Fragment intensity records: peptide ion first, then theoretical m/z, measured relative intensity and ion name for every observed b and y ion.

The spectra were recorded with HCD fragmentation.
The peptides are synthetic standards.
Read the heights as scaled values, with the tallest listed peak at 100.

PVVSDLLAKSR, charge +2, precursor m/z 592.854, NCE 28
> 1087.647 (11) [y10]
> 1010.588 (1) [b10]
> 988.579 (100) [y9]
> 889.510 (78) [y8]
> 802.478 (17) [y7]
> 795.461 (3) [b8]
> 724.424 (4) [b7]
> 687.451 (22) [y6]
> 611.340 (8) [b6]
> 574.367 (24) [y5]
> 544.327 (24) [y10(2+)]
> 498.256 (16) [b5]
> 494.793 (66) [y9(2+)]
> 462.282 (2) [b9(2+)]
> 461.283 (24) [y4]
> 445.259 (6) [y8(2+)]
> 390.246 (10) [y3]
> 383.229 (7) [b4]
> 296.197 (36) [b3]
> 262.151 (9) [y2]
> 197.128 (95) [b2]
> 175.119 (5) [y1]

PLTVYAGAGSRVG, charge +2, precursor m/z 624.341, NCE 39
> 1150.621 (18) [y12]
> 1037.537 (69) [y11]
> 936.490 (39) [y10]
> 837.421 (100) [y9]
> 674.358 (65) [y8]
> 603.321 (53) [y7]
> 546.299 (10) [y6]
> 475.262 (11) [y5]
> 418.241 (3) [y4]
> 411.260 (7) [b4]
> 331.209 (4) [y3]
> 312.192 (50) [b3]
> 211.144 (71) [b2]
> 175.108 (2) [y2]

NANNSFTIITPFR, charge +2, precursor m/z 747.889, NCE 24
> 1309.690 (18) [y11]
> 1195.647 (28) [y10]
> 1081.604 (35) [y9]
> 1076.537 (5) [b10]
> 994.572 (46) [y8]
> 975.489 (8) [b9]
> 862.405 (6) [b8]
> 847.504 (66) [y7]
> 749.321 (4) [b7]
> 746.456 (36) [y6]
> 690.867 (1) [y12(2+)]
> 655.349 (7) [y11(2+)]
> 648.274 (6) [b6]
> 633.372 (65) [y5]
> 520.288 (100) [y4]
> 501.205 (16) [b5]
> 419.240 (69) [y3]
> 414.173 (13) [b4]
> 322.187 (2) [y2]
> 300.130 (12) [b3]
> 186.087 (28) [b2]
> 175.119 (5) [y1]

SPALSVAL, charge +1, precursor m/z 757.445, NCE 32
> 626.351 (9) [b7]
> 555.314 (8) [b6]
> 456.245 (29) [b5]
> 369.213 (52) [b4]
> 256.129 (100) [b3]
> 203.139 (8) [y2]
> 185.092 (15) [b2]

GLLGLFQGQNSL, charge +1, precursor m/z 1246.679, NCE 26
> 1189.658 (1) [y11]
> 1115.584 (42) [b11]
> 1076.573 (38) [y10]
> 1028.552 (37) [b10]
> 963.489 (37) [y9]
> 914.509 (52) [b9]
> 906.468 (12) [y8]
> 793.384 (84) [y7]
> 786.451 (28) [b8]
> 729.429 (66) [b7]
> 646.315 (100) [y6]
> 601.371 (43) [b6]
> 518.257 (18) [y5]
> 454.302 (35) [b5]
> 341.218 (18) [b4]
> 333.177 (4) [y3]
> 284.197 (5) [b3]
> 171.113 (1) [b2]

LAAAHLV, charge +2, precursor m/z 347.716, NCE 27
> 581.341 (100) [y6]
> 577.346 (4) [b6]
> 510.303 (52) [y5]
> 464.262 (60) [b5]
> 439.266 (13) [y4]
> 368.229 (39) [y3]
> 289.176 (3) [b6(2+)]
> 231.170 (5) [y2]
> 185.128 (37) [b2]
> 118.086 (8) [y1]

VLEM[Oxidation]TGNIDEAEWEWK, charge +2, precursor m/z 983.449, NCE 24
> 1753.737 (7) [y14]
> 1633.705 (9) [b14]
> 1624.695 (15) [y13]
> 1504.662 (5) [b13]
> 1477.659 (52) [y12]
> 1376.612 (61) [y11]
> 1319.590 (32) [y10]
> 1318.583 (13) [b12]
> 1205.547 (40) [y9]
> 1189.541 (7) [b11]
> 1118.503 (8) [b10]
> 1092.463 (100) [y8]
> 989.461 (9) [b9]
> 977.436 (30) [y7]
> 933.914 (16) [y15(2+)]
> 877.372 (40) [y14(2+)]
> 874.434 (34) [b8]
> 848.394 (38) [y6]
> 812.851 (28) [y13(2+)]
> 777.357 (31) [y5]
> 761.350 (15) [b7]
> 739.333 (2) [y12(2+)]
> 648.314 (62) [y4]
> 647.307 (8) [b6]
> 590.285 (19) [b5]
> 489.238 (29) [b4]
> 462.235 (40) [y3]
> 342.202 (26) [b3]
> 333.192 (63) [y2]
> 213.160 (35) [b2]
> 147.113 (20) [y1]

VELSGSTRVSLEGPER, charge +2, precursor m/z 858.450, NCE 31
> 1541.781 (25) [b15]
> 1315.685 (13) [b13]
> 1258.664 (58) [b12]
> 1129.621 (5) [b11]
> 886.463 (14) [y8]
> 830.437 (14) [b8]
> 808.916 (7) [y15(2+)]
> 787.394 (21) [y7]
> 744.394 (100) [y14(2+)]
> 700.362 (8) [y6]
> 687.852 (4) [y13(2+)]
> 644.336 (11) [y12(2+)]
> 587.278 (8) [y5]
> 572.309 (5) [y10(2+)]
> 458.236 (97) [y4]
> 401.214 (5) [y3]
> 342.202 (5) [b3]
> 229.118 (35) [b2]
> 175.119 (43) [y1]